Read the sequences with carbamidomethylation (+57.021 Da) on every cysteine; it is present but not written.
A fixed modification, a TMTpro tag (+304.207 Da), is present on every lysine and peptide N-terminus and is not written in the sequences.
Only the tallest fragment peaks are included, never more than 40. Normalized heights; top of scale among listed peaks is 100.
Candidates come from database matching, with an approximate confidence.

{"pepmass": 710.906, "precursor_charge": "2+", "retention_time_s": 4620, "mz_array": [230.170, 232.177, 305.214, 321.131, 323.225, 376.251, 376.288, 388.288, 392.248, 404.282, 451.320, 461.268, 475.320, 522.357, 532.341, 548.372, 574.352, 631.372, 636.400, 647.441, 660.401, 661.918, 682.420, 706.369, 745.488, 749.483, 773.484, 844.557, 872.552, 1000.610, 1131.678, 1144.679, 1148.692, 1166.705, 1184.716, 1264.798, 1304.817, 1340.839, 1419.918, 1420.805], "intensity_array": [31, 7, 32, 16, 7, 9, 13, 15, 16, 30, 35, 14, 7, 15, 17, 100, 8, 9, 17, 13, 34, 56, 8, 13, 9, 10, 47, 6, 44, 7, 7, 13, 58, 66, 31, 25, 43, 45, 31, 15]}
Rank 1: SS[+79.9663]LLNAK
How sure: tentative
Alternatives: SS[+79.9663]ILNAK, doubtful
Peak assignments, taking the likeliest candidate:
whole tag: 305.214
b1: 392.248
y1: 451.320
b2-H3PO4: 461.268
y2: 522.357
b3-H3PO4: 574.352
y3: 636.400
precursor-H3PO4^2: 661.918
y4: 749.483
precursor: 1420.805
Likely also present: VQQLVPK [z=2] - b2 532.341, y2 548.372, y3 647.441, b3 660.401, b4 773.484, b5 872.552

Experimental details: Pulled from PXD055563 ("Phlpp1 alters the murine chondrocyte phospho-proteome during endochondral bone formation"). The sample is from Mus musculus. Sample conditions: material: chondrocytes; extract: phosphopeptide enriched (Fe-NTA); fraction: 04. The proteins had been digested by trypsin. Mass spectrometer used: Orbitrap Fusion Lumos.